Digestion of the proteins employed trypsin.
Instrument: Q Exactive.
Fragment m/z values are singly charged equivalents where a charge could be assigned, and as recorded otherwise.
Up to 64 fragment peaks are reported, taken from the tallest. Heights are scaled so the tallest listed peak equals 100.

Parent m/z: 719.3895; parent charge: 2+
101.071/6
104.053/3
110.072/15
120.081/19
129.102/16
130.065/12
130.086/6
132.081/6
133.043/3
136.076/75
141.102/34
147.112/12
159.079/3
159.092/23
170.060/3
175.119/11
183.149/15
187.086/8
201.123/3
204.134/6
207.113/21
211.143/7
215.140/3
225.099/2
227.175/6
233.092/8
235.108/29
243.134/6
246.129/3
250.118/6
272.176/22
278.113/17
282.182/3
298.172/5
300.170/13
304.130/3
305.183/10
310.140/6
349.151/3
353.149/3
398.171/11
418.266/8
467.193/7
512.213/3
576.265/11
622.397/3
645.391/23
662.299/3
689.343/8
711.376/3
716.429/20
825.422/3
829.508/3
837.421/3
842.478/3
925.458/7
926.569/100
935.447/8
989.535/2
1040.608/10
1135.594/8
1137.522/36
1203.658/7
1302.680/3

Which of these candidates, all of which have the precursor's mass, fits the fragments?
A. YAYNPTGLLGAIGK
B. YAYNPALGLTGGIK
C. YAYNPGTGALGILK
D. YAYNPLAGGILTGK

D, which is YAYNPLAGGILTGK.

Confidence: confident
Peaks accounted for:
ion	m/z
y1	147.112
y2	204.134
y3	305.183
y4	418.266
y7	645.391
y8	716.429
y9	829.508
y10	926.569
y11	1040.608
b2	235.108
b3	398.171
b4	512.213
y1-18	129.102
y1-17	130.086
a2	207.113
int(PL-28)	183.149
int(PL)	211.143
int(LT)	215.140
int(IL)	227.175
int(YN-28)	250.118
int(YN)	278.113
int(PLA)	282.182
int(AYN)	349.151
imm. Y	136.076